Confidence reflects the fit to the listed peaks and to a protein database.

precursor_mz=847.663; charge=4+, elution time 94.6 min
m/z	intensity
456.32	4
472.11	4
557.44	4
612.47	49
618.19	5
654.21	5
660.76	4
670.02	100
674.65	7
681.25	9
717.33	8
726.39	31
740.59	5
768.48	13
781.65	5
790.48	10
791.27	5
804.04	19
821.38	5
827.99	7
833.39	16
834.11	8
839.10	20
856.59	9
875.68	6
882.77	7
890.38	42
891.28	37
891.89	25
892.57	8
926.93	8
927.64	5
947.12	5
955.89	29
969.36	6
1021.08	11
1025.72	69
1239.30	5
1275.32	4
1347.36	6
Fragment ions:
670.02,y10(2+)
726.39,y11(2+)
790.48,y12(2+)
891.89,y14(2+)
926.93,y15(2+)
955.89,y16(2+)
1021.08,y17(2+)
681.25,y17(3+)
833.39,y22(3+)
472.11,b2
890.38,b6
768.48,b13(2+)
804.04,b14(2+)
1025.72,b18(2+)
612.47,y9(2+) or y15-H2O(3+)
Rank 1: [+229.1629]-EITTSEPGSSEMGASDQLDPQEGAHVEK[+229.1629] (90%)
PTMs: a TMT 6/10/11-plex tag on the N-terminus and a TMT 6/10/11-plex tag on K28
Elemental formula: C135[13C]8H229N35[15N]2O55S
Theoretical neutral mass: 3386.6190 Da
Matched intensity: 69%
Bond coverage: 9 of 27
Protein: Golgi-specific brefeldin A-resistance guanine nucleotide exchange factor 1 (Gbf1, Q6DFZ1)
Observed mass: 3386.623 Da

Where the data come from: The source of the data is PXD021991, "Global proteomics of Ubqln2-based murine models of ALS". Species listed for the study: Homo sapiens and Mus musculus. Conditions of this sample: material: hippocampus; tmt channels: Ubqln2 knockout and wild type littermates mixed; method: TMT10-plex SPS-MS3, Orbitrap Fusion; fraction: 4. Proteolysis: trypsin. MS2 fragmentation method: CID. Fragment tolerance: 0.5 m/z.